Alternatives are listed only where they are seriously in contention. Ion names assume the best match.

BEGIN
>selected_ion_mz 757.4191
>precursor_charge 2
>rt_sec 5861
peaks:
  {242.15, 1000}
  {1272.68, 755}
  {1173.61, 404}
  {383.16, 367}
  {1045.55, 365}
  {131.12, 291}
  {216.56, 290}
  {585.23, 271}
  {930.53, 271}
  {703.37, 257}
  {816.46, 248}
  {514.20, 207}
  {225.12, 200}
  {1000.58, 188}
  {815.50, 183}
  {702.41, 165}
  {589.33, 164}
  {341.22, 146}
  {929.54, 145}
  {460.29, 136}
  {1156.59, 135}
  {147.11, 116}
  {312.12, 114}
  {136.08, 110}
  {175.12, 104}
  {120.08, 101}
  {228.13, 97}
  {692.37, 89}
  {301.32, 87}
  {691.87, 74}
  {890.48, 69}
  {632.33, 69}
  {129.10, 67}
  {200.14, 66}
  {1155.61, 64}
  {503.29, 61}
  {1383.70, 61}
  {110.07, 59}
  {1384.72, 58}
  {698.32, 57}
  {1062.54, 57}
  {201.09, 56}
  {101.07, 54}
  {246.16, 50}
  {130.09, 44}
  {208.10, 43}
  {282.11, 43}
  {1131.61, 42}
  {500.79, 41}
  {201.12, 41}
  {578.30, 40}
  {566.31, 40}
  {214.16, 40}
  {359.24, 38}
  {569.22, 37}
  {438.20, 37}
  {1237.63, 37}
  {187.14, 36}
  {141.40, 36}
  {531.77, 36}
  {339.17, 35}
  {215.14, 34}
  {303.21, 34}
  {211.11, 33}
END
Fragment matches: 175.12 is y_1 +R; 246.16 is y_2 +A; 359.24 is y_3 +L; 460.29 is y_4 +T; 589.33 is y_5 +E; 702.41 is y_6 +L; 815.50 is y_7 +L; 930.53 is y_8 +D; 1045.55 is y_9 +D; 1173.61 is y_10 +Q; 1272.68 is y_11 +V; 242.15 is b_2 +IQ; 341.22 is b_3 +V; 1156.59 is y_10-NH3; 578.30 is y_10-H2O++; 691.87 is y_12-H2O++; 225.12 is b_2-NH3; 214.16 is a_2; 187.14 is internal-TL-CO; 200.14 is internal-QV-CO; 215.14 is internal-TL; 228.13 is internal-QV; 101.07 is immonium Q; 692.37 is y_12-H2O++ 13C
First choice: IQVQDDLLETLAR
Confidence: 90%
Mods: none
Molecular formula: C65H112N18O23
Calculated mass: 1512.8148 Da
Species: Mus musculus
Residues whose order the peaks leave open: I1-Q2

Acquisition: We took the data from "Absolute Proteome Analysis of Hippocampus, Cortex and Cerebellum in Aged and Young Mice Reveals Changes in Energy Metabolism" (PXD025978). The origin of the sample is Mus musculus. Recorded for this sample: strain: C57BL/10J; extract: SDS lysate, MED FASP LysC and trypsin digest. Cleaved with trypsin. Fragmentation by HCD; spectra measured on Q Exactive HF.